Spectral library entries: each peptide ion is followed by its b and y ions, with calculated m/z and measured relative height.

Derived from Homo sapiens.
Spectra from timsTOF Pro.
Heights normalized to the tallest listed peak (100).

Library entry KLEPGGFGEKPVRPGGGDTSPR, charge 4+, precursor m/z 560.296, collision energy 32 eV
242.19;30 "b2", 272.17;25 "y2", 359.20;13 "y3", 371.23;5 "b3", 422.20;42 "y9(2+)", 460.25;40 "y4", 500.25;49 "y10(2+)", 525.30;10 "b5", 549.79;30 "y11(2+)", 582.32;13 "b6",
598.31;100 "y12(2+)", 662.36;18 "y13(2+)", 689.32;11 "y7", 726.88;30 "y14(2+)", 729.39;31 "b7", 746.34;23 "y8", 755.39;41 "y15(2+)", 786.41;18 "b8", 828.93;5 "y16(2+)", 843.40;20 "y9",
857.44;22 "y17(2+)", 885.95;18 "y18(2+)", 915.46;5 "b9", 934.47;36 "y19(2+)"

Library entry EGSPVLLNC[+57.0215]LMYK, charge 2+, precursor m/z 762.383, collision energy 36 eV
274.10;33 "b3", 310.18;52 "y2", 441.22;59 "y3", 470.22;62 "b5", 554.30;75 "y4", 583.31;77 "b6", 696.39;100 "b7", 828.37;86 "y6", 941.46;73 "y7", 1054.54;19 "y8",
1153.61;53 "y9", 1250.66;16 "y10"

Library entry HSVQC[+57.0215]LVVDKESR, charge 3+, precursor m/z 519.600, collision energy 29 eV
225.10;14 "b2", 226.62;48 "b4(2+)", 262.15;29 "y2", 306.63;29 "b5(2+)", 317.66;7 "y5(2+)", 324.17;18 "b3", 391.19;37 "y3", 416.73;16 "y7(2+)", 452.23;82 "b4", 519.29;67 "y4",
519.76;31 "b9(2+)", 553.29;40 "y9(2+)", 612.26;53 "b5", 617.32;32 "y10(2+)", 634.32;59 "y5", 666.85;20 "y11(2+)", 710.37;44 "y12(2+)", 725.34;6 "b6", 733.38;100 "y6", 824.41;21 "b7",
832.45;37 "y7", 945.54;27 "y8", 1038.50;6 "b9", 1105.57;26 "y9"

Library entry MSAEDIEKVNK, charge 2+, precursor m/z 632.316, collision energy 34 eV
360.22;34 "y3", 419.16;78 "b4", 534.19;12 "b5", 617.36;100 "y5", 730.45;76 "y6", 845.47;58 "y7", 974.52;33 "y8", 1003.48;15 "b9", 1045.55;57 "y9", 1132.58;28 "y10"

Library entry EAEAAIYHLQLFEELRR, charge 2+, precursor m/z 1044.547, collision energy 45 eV
201.09;100 "b2", 330.13;35 "b3", 331.22;33 "y2", 401.17;30 "b4", 444.30;81 "y3", 472.20;26 "b5", 573.35;41 "y4", 585.29;94 "b6", 702.39;69 "y5", 748.35;37 "b7",
849.46;9 "y6", 885.41;35 "b8", 962.54;38 "y7", 998.49;53 "b9", 1090.60;19 "y8", 1126.55;9 "b10", 1203.68;48 "y9", 1340.74;36 "y10", 1503.81;26 "y11"

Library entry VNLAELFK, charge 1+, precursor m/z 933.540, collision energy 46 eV
214.12;32 "b2", 294.18;39 "y2", 327.20;23 "b3", 398.24;64 "b4", 407.27;47 "y3", 527.28;57 "b5", 536.31;100 "y4", 607.34;43 "y5", 640.37;47 "b6", 720.43;8 "y6",
834.47;30 "y7"

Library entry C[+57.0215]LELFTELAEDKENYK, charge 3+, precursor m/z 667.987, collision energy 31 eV
274.12;98 "b2", 310.18;75 "y2", 341.18;99 "y5(2+)", 398.70;73 "y6(2+)", 403.16;55 "b3", 424.22;11 "y3", 463.22;46 "y7(2+)", 498.74;62 "y8(2+)", 516.25;58 "b4", 553.26;46 "y4",
555.28;61 "y9(2+)", 619.80;53 "y10(2+)", 663.32;11 "b5", 670.32;56 "y11(2+)", 681.36;44 "y5", 743.86;35 "y12(2+)", 764.36;22 "b6", 796.38;36 "y6", 800.40;81 "y13(2+)", 864.92;100 "y14(2+)",
893.41;28 "b7", 921.46;24 "y15(2+)", 925.43;14 "y7", 996.46;42 "y8", 1109.55;35 "y9", 1238.59;10 "y10", 1339.64;75 "y11"

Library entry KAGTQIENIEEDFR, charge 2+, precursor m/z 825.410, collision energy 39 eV
200.14;47 "b2", 322.19;100 "y2", 358.21;19 "b4", 437.21;54 "y3", 486.27;18 "b5", 566.26;8 "y4", 599.35;8 "b6", 695.30;50 "y5", 728.39;37 "b7", 808.38;31 "y6",
842.44;16 "b8", 922.43;49 "y7", 955.52;28 "b9", 1051.47;36 "y8", 1084.56;10 "b10", 1164.55;19 "y9", 1292.61;19 "y10", 1328.63;46 "b12", 1450.68;8 "y12", 1475.70;10 "b13"

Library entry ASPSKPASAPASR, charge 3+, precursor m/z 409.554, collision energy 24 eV
215.62;24 "y4(2+)", 236.13;18 "b5(2+)", 256.13;3 "b3", 262.15;16 "y2", 320.18;13 "b7(2+)", 333.19;20 "y3", 378.70;24 "y8(2+)", 430.24;62 "y4", 442.75;11 "y9(2+)", 471.26;11 "b5",
483.26;12 "b11(2+)", 486.27;15 "y10(2+)", 501.28;27 "y5", 534.79;7 "y11(2+)", 568.31;6 "b6", 578.31;5 "y12(2+)", 588.31;49 "y6", 639.35;12 "b7", 659.35;16 "y7", 726.38;5 "b8",
756.40;100 "y8", 797.42;11 "b9", 884.49;11 "y9", 894.47;12 "b10", 971.53;14 "y10"

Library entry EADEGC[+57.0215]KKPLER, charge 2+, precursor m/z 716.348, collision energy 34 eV
304.16;47 "y2", 445.16;12 "b4", 502.18;26 "b5", 514.30;100 "y4", 642.39;79 "y5", 770.49;40 "y6", 790.30;33 "b7", 987.54;40 "y8", 1116.58;38 "y9", 1257.58;21 "b11"

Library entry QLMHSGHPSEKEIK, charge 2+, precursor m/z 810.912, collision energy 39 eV
242.15;80 "b2", 373.19;14 "b3", 389.24;41 "y3", 510.25;40 "b4", 517.33;22 "y4", 597.28;71 "b5", 646.38;12 "y5", 654.30;58 "b6", 733.41;24 "y6", 791.36;53 "b7",
830.46;100 "y7", 967.52;29 "y8", 975.45;48 "b9", 1024.54;52 "y9", 1104.49;12 "b10", 1111.57;25 "y10", 1232.58;25 "b11", 1248.63;71 "y11"

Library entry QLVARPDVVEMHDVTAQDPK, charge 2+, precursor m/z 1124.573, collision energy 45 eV
487.25;40 "y4", 558.29;72 "y5", 568.36;100 "b5", 659.34;64 "y6", 758.40;77 "y7", 780.44;53 "b7"

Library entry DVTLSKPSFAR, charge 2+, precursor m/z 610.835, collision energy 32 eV
316.15;22 "b3", 393.22;9 "y3", 429.23;43 "b4", 577.31;100 "y5", 705.40;40 "y6", 792.44;37 "y7", 905.52;31 "y8", 1006.57;9 "y9"

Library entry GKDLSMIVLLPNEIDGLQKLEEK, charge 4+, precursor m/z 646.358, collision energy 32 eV
301.15;100 "b3", 373.20;72 "b7(2+)", 405.20;11 "y3", 414.23;12 "b4", 422.73;42 "b8(2+)", 472.77;62 "y8(2+)", 501.27;75 "b5", 518.28;82 "y4", 586.83;64 "y10(2+)", 632.31;51 "b6",
641.37;66 "b12(2+)", 646.38;83 "y5", 708.37;67 "y12(2+)", 745.39;75 "b7", 756.90;55 "y13(2+)", 844.46;26 "b8", 904.99;14 "b17(2+)", 944.54;12 "y8", 957.54;55 "b9", 1059.57;82 "y9",
1172.65;81 "y10", 1301.69;43 "y11"